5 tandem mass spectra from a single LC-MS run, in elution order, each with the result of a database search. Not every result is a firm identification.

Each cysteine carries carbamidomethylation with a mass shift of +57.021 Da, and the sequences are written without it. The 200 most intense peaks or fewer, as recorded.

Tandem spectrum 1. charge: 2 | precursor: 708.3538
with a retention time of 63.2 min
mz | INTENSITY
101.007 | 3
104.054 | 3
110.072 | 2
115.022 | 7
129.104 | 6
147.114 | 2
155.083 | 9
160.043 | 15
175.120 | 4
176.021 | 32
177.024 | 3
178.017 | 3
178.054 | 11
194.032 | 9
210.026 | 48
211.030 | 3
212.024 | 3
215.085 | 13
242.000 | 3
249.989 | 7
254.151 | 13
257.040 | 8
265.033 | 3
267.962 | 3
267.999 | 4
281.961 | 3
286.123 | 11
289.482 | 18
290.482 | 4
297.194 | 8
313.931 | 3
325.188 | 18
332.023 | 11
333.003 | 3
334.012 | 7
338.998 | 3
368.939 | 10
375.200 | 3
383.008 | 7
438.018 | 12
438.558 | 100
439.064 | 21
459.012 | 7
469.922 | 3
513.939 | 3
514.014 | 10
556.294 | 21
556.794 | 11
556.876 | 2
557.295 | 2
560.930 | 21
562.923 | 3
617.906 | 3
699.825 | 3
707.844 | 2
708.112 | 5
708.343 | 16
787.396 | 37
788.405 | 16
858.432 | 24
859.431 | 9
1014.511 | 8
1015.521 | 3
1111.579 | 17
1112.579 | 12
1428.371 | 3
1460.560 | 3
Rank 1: MTAPGVAPVTDAER at M+1
Match confidence: 90%
Explained intensity: 31%
Identified fragments:
- Imm-M, 104.054
- y1, 175.120
- b2-H2O, 215.085
- internal PGV, 254.151
- b3-H2O, 286.123
- internal APGV, 325.188
- y3, 375.200
- y11^2, 556.294
- y11^2 M+1, 556.794
- y11^2 M+2, 557.295
- y7, 787.396
- y7 M+1, 788.405
- y8, 858.432
- y8 M+1, 859.431
- y11, 1111.579
- y11 M+1, 1112.579

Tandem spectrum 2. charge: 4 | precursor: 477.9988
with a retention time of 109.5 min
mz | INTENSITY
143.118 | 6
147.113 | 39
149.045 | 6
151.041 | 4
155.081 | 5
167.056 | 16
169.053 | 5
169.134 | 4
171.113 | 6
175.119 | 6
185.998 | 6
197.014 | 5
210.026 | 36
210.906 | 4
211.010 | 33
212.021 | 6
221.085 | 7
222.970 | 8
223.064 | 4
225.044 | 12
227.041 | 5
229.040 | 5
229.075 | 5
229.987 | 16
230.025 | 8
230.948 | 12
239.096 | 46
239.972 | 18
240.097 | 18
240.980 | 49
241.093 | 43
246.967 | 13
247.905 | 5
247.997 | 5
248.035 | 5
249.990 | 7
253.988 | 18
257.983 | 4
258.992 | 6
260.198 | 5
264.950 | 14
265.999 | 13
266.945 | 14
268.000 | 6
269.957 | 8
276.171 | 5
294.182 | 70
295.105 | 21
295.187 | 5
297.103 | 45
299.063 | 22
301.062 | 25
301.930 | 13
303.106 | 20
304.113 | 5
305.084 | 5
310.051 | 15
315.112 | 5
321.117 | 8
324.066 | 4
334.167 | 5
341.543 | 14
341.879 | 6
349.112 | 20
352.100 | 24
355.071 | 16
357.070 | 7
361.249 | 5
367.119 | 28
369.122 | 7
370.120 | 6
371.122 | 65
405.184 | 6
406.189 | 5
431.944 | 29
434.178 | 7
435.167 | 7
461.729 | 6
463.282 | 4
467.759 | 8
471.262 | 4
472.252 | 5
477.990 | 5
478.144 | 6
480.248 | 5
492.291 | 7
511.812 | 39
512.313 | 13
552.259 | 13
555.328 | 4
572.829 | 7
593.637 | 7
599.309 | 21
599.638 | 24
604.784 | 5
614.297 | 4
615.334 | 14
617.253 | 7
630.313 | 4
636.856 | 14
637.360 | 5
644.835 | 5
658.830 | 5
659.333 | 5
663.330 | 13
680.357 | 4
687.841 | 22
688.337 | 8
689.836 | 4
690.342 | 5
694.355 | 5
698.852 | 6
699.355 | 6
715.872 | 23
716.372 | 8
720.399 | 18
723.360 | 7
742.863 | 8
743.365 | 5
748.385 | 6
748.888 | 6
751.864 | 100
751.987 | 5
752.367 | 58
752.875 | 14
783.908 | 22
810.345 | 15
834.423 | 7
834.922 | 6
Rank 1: LGATAVAVQLPIGAEADFK + a calcium ion in place of two protons (+37.947 Da) (site open)
Match confidence: 40%
Identified fragments:
- a2, 143.118
- y1, 147.113
- b2, 171.113
- y2-H2O, 276.171
- y2, 294.182
- y2 M+1, 295.187
- y5-H2O^2, 315.112
- y4, 480.248
- y11-H2O^2, 604.784
- y12^2, 663.330
- y13-H2O^2, 689.836
- y13-NH3^2, 690.342
- y13^2, 698.852
- y13^2 M+1, 699.355
- y14^2, 748.385
- y14^2 M+1, 748.888
- y15^2, 783.908
- y16^2, 834.423
- y16^2 M+1, 834.922

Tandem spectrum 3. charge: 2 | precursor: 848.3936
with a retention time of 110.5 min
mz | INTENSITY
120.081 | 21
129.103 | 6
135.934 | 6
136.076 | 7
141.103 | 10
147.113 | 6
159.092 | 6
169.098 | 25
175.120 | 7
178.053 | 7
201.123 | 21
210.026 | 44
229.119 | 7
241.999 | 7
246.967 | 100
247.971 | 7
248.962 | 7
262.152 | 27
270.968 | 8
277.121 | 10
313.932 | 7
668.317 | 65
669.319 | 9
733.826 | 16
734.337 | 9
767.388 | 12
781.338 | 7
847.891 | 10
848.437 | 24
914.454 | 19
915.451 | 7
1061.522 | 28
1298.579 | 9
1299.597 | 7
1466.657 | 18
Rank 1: FEEDLFFVPHGDSR at M+1
Match confidence: 99%
Explained intensity: 36%
Identified fragments:
- Imm-F, 120.081
- y1, 175.120
- y2, 262.152
- b2, 277.121
- y6, 668.317
- y6 M+1, 669.319
- y7, 767.388
- b6, 781.338
- y8, 914.454
- y8 M+1, 915.451
- y9, 1061.522

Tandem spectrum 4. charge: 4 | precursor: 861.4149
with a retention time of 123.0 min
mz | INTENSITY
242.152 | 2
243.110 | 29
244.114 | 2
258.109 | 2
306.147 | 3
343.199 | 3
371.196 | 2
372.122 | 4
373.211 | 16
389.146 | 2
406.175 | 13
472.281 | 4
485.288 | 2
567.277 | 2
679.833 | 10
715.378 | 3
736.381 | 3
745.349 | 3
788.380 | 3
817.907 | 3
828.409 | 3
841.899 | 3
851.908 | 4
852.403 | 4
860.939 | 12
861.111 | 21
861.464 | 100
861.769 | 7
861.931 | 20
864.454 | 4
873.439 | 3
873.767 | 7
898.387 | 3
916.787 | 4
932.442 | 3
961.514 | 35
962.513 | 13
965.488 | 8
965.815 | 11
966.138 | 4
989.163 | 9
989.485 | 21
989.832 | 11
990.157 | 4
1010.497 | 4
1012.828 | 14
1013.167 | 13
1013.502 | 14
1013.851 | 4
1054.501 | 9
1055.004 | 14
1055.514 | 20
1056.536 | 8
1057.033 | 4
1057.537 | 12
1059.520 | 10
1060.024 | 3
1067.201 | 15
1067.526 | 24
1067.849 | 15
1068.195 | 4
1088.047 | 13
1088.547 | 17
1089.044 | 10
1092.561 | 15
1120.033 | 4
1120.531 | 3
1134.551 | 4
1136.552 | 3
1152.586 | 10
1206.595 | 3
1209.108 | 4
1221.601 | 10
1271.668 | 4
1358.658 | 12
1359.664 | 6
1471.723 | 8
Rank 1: NQYAAFESDLKGPASEVYLHEMPGGQFTNLK at M+1
Match confidence: 90%
Explained intensity: 46%
Identified fragments:
- b2, 243.110
- b2 M+1, 244.114
- internal YAA, 306.147
- b3-NH3, 389.146
- b3, 406.175
- y12^2, 679.833
- y13^2, 736.381
- y14^2, 817.907
- y8, 864.454
- y24^3, 873.439
- y24^3 M+1, 873.767
- y9, 961.514
- y9 M+1, 962.513
- y26^3, 965.488
- y26^3 M+1, 965.815
- y27^3, 989.163
- y28^3, 1012.828
- y28^3 M+1, 1013.167
- y28^3 M+2, 1013.502
- y19^2, 1059.520
- y19^2 M+1, 1060.024
- y29^3, 1067.201
- y29^3 M+1, 1067.526
- y20^2, 1088.047
- y20^2 M+1, 1088.547
- y20^2 M+2, 1089.044
- y10, 1092.561
- y11, 1221.601
- y12, 1358.658
- y12 M+1, 1359.664
- y13, 1471.723

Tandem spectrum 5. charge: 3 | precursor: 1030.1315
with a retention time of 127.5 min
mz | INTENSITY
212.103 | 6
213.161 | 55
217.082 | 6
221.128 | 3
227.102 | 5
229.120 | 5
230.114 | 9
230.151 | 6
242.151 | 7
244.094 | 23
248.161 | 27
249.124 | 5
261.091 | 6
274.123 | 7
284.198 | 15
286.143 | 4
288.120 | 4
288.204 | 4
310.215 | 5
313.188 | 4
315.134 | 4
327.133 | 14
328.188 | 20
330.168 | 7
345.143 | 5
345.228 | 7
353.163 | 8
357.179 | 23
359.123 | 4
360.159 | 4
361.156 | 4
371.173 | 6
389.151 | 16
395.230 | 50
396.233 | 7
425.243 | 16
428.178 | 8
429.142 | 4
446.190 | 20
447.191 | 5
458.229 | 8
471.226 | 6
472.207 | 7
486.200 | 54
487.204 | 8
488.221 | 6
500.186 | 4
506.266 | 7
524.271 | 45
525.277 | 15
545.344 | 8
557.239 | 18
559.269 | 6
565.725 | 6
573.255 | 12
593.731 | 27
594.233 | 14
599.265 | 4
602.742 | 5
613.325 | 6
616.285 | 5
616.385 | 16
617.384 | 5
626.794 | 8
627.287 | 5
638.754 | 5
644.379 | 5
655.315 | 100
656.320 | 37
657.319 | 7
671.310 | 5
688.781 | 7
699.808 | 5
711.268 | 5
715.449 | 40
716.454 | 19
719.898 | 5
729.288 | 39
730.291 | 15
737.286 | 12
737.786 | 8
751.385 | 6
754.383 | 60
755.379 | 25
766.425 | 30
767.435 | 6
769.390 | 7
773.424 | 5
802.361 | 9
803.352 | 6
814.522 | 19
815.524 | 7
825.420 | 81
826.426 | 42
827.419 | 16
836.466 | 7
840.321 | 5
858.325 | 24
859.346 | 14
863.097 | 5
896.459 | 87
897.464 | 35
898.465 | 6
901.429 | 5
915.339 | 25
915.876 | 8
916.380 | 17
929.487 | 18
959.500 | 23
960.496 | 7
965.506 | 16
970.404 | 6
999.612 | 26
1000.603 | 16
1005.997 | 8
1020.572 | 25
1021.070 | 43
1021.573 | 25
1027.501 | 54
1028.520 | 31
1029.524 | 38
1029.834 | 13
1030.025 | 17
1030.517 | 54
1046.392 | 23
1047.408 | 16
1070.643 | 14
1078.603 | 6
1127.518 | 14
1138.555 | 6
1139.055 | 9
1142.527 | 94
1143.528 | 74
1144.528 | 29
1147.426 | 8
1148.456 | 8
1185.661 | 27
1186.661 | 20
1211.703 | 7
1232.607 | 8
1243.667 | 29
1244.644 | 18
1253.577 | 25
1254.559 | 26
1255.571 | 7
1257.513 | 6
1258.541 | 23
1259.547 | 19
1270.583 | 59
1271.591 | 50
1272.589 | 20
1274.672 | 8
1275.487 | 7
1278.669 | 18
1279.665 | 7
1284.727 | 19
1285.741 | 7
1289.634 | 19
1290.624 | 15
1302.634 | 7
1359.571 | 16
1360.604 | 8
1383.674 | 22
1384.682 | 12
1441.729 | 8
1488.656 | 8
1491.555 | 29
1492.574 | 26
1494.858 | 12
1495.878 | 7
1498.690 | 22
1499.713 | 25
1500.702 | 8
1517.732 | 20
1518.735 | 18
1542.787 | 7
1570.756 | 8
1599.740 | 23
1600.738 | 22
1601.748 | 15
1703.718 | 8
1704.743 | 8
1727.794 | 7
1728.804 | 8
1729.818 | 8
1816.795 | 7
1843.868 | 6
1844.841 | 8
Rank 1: LVPSWDAGDEGMTGATDLQDMAAVMEFTK at M+2
Match confidence: 99%
Explained intensity: 49%
Identified fragments:
- internal TGA-H2O, 212.103
- b2, 213.161
- internal TD, 217.082
- internal FT-CO, 221.128
- internal DL, 229.120
- internal TGA, 230.114
- y2-H2O, 230.151
- internal LQ, 242.151
- internal QD, 244.094
- y2, 248.161
- internal FT, 249.124
- internal ME, 261.091
- internal MAA, 274.123
- internal ATD, 288.120
- b3, 310.215
- internal TDL, 330.168
- internal GATD, 345.143
- internal PSW-H2O, 353.163
- internal DLQ, 357.179
- internal DAGD, 359.123
- internal VME, 360.159
- internal MTGA, 361.156
- internal PSW, 371.173
- internal DMAA, 389.151
- y3, 395.230
- y3 M+1, 396.233
- internal TDLQ, 458.229
- internal DLQD, 472.207
- internal PSWD, 486.200
- internal PSWD M+1, 487.204
- internal LQDM, 488.221
- y4-H2O, 506.266
- y4, 524.271
- y4 M+1, 525.277
- internal PSWDA, 557.239
- y11-H2O^2, 626.794
- y11-NH3^2, 627.287
- y5, 655.315
- y5 M+1, 656.320
- y5 M+2, 657.319
- b7-H2O, 751.385
- y6, 754.383
- b7, 769.390
- y7, 825.420
- y7 M+1, 826.426
- y8, 896.459
- y8 M+1, 897.464
- y8 M+2, 898.465
- y9, 1027.501
- b11, 1127.518
- y10, 1142.527
- y10 M+1, 1143.528
- y10 M+2, 1144.528
- b12, 1258.541
- b12 M+1, 1259.547
- y11, 1270.583
- y11 M+1, 1271.591
- y11 M+2, 1272.589
- b13, 1359.571
- y12, 1383.674
- y12 M+1, 1384.682
- y13, 1498.690
- y14, 1599.740
- y14 M+1, 1600.738
- y14 M+2, 1601.748
- b17, 1703.718
- y16, 1727.794
- y16 M+1, 1728.804
- y16 M+2, 1729.818
- b18, 1816.795

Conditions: For digestion, trypsin was used. Data acquired on Q Exactive.